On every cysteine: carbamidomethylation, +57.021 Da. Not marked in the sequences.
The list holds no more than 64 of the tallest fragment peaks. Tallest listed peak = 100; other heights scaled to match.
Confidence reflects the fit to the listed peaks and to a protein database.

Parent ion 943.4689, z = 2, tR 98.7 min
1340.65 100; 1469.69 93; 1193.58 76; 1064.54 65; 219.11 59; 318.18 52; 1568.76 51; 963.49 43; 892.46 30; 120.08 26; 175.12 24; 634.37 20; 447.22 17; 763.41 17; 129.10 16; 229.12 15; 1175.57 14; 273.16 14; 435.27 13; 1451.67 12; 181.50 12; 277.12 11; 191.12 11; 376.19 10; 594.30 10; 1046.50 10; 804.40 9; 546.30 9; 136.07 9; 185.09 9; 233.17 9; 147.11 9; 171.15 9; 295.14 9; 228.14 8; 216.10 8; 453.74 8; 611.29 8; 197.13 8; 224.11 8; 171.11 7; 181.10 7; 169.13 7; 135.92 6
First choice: FAVVEFETAEEAQFLR
Assignment confidence: 99%
PTMs: none; Explained intensity: 77%; Bonds covered: 12 of 15; Residues whose order the peaks leave open: F1-A2, A12-Q13, F14-L15
Peak assignments: 120.08 = imm F, 171.11 = int. AV, 175.12 = y(1), 191.12 = a(2), 219.11 = b(2), 229.12 = int. VE, 277.12 = int. EF, 318.18 = b(3), 435.27 = y(3), 546.30 = b(5), 634.37 = y(5), 763.41 = y(6), 892.46 = y(7), 963.49 = y(8), 1064.54 = y(9), 1175.57 = y(10)-H2O, 1193.58 = y(10), 1340.65 = y(11), 1451.67 = b(13), 1469.69 = y(12), 1568.76 = y(13)

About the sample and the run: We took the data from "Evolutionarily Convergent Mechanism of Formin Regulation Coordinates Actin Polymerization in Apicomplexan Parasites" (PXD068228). The sample is from Toxoplasma gondii ME49. Recorded for this sample: strain: ME49; extract: in-gel tryptic digest. Peptides were produced with trypsin as the protease. MS/MS acquired on Orbitrap Eclipse.